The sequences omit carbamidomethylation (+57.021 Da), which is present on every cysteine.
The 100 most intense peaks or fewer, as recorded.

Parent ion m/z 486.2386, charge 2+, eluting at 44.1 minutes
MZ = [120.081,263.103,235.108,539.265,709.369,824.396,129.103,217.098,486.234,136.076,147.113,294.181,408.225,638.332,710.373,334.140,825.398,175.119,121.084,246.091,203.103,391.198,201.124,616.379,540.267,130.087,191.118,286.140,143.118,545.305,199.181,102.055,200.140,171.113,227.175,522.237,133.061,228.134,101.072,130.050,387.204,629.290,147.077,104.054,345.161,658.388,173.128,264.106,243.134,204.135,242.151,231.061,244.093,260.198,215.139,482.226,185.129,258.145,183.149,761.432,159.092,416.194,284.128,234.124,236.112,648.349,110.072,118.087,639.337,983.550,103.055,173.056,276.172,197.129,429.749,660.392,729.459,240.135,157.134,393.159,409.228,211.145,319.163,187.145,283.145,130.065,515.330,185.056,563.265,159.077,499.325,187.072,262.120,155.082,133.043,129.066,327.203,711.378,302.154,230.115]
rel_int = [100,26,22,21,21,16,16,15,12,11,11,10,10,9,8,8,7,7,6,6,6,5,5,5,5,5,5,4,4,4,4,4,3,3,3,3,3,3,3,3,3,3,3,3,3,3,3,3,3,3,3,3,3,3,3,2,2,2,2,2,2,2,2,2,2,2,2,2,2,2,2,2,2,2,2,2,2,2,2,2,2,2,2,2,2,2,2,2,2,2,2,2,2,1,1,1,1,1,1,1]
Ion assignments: 147.113 [y1]; 294.181 [y2]; 408.225 [y3]; 539.265 [y4]; 638.332 [y5]; 709.369 [y6]; 824.396 [y7]; 263.103 [b2]; 334.140 [b3]; 129.103 [y1-18]; 130.087 [y1-17]; 276.172 [y2-18]; 391.198 [y3-17]; 522.237 [y4-17]; 235.108 [a2]; 486.234 [prec(2+)]; 143.118 [AV-28 internal]; 159.077 [DA-28 internal]; 171.113 [AV internal]; 187.072 [DA internal]; 234.124 [NF-28 internal]; 246.091 [MN internal]; 262.120 [NF internal]; 286.140 [DAV internal]; 302.154 [AVM internal]; 345.161 [VMN internal]; 393.159 [MNF internal]; 416.194 [AVMN internal]; 104.054 [imm(M)]; 120.081 [imm(F)]; 121.084 [imm(F) iso1]; 236.112 [a2 iso1]; 264.106 [b2 iso1]; 409.228 [y3 iso1]; 540.267 [y4 iso1]; 639.337 [y5 iso1]; 710.373 [y6 iso1]; 711.378 [y6 iso2]; 825.398 [y7 iso1]
Call: FDAVMNFK (confidence 99%)
Chemical formula: C45H66N10O12S
Precursor mass error: +4.5 ppm
Backbone bonds with an ion: 7 of 7
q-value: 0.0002
Cleavage: one end was not made by the enzyme

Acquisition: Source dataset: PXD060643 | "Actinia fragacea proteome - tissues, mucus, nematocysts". Sample organism: Actinia fragacea. Experimental condition: extract: SDT buffer protein extract, trypsin digest. The proteins were cleaved with trypsin. Acquired on Q Exactive HF with HCD.